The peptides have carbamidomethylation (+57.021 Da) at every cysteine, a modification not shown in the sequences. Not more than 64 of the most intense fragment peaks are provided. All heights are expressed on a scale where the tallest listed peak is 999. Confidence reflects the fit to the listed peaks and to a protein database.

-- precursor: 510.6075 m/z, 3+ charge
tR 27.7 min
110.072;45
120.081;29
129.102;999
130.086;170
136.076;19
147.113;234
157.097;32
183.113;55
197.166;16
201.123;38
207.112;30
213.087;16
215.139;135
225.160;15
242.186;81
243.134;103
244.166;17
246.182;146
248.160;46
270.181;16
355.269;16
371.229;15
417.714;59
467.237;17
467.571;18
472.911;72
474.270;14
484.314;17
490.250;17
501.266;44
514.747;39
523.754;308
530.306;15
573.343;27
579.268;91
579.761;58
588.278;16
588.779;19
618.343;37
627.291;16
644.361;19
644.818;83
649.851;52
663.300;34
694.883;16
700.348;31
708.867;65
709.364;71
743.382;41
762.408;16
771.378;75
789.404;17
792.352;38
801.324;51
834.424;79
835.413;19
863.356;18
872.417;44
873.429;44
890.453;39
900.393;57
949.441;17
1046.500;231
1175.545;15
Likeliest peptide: IKIEPDSEKDEVK (0.99)
PTMs: none | Elemental formula: C66H112N16O25 | Calculated mass: 1528.7985 Da | Share of listed intensity explained: 75% | Bonds covered: 10 of 12 | Source protein: Nucleosome-remodeling factor subunit BPTF (BPTF, Q12830) | Protein's organism: Homo sapiens
Peak identities:
147.113,y1
246.182,y2
490.250,y4
618.343,y5
834.424,y7
417.714,y7^2
949.441,y8
1046.500,y9
523.754,y9^2
1175.545,y10
588.278,y10^2
644.818,y11^2
708.867,y12^2
472.911,y12^3
242.186,b2
355.269,b3
484.314,b4
129.102,y1-18
130.086,y1-17
514.747,y9-18^2
579.268,y10-18^2
579.761,y10-17^2
700.348,y12-17^2
225.160,b2-17
213.087,int. PD
215.139,int. IE-28
243.134,int. IE
371.229,int. KIE
588.779,y10^2 iso1
709.364,y12^2 iso1

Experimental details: Source organism: Homo sapiens. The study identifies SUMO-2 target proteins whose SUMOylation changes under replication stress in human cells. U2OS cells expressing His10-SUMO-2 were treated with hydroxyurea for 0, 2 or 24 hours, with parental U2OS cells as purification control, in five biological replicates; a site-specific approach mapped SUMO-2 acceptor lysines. Recorded for this sample: strain: U2OS; treatment: hydroxyurea; time: 2 h; extract: His10-SUMO-2 conjugate purification (denaturing). Proteins were proteolysed with trypsin. Fragmentation = HCD.